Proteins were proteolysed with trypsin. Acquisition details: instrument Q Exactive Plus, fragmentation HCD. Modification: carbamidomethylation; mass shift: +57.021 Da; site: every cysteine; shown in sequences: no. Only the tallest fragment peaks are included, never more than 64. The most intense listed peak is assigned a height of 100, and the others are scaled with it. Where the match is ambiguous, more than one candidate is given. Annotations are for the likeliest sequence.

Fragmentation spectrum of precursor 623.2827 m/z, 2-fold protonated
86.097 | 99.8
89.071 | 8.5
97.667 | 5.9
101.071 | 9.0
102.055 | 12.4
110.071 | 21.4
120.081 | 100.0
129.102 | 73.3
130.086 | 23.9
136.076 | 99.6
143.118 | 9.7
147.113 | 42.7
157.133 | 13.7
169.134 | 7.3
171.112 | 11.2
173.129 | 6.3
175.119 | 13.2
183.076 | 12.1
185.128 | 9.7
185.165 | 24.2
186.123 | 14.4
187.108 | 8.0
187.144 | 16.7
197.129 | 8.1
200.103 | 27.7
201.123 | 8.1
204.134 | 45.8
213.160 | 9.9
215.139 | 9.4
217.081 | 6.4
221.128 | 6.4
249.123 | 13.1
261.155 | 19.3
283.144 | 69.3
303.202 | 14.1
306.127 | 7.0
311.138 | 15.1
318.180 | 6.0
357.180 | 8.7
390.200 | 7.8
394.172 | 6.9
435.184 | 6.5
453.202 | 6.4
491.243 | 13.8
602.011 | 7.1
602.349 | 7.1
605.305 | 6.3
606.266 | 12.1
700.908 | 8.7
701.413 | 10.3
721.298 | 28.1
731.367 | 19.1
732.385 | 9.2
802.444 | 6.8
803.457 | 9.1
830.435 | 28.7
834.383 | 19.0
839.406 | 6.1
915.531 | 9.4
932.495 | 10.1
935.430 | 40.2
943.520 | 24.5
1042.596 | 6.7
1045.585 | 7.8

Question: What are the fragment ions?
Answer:
m/z 120.081: F immonium
m/z 86.097: L/I immonium
m/z 136.076: Y immonium
m/z 129.102: y1-H2O
m/z 283.144: a2
m/z 204.134: y2
m/z 147.113: y1
m/z 935.430: y9
m/z 721.298: y7
m/z 130.086: y1-NH3
m/z 261.155: y3
m/z 834.383: y8
m/z 187.144: internal TI-CO
m/z 311.138: b2
m/z 186.123: y2-H2O
m/z 491.243: y5
m/z 102.055: E immonium
m/z 606.266: y6
m/z 215.139: internal TI
m/z 197.129: internal TI-H2O
m/z 187.108: y2-NH3
m/z 390.200: y4
m/z 394.172: b3-H2O
m/z 217.081: internal DT

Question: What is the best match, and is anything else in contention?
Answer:
  FYTIDDTEGGK | high, 99%

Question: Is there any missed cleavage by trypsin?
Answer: Zero.

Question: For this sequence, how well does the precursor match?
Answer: The theoretical m/z is 623.2853, which gives an error of -4.2 ppm.

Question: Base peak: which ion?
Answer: That's F immonium at m/z 120.081, in other words the immonium ion of phenylalanine.

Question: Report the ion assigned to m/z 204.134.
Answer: Ion: y2. m/z: 204.134. Corresponds to the last 2 residues (GK), charge 1+.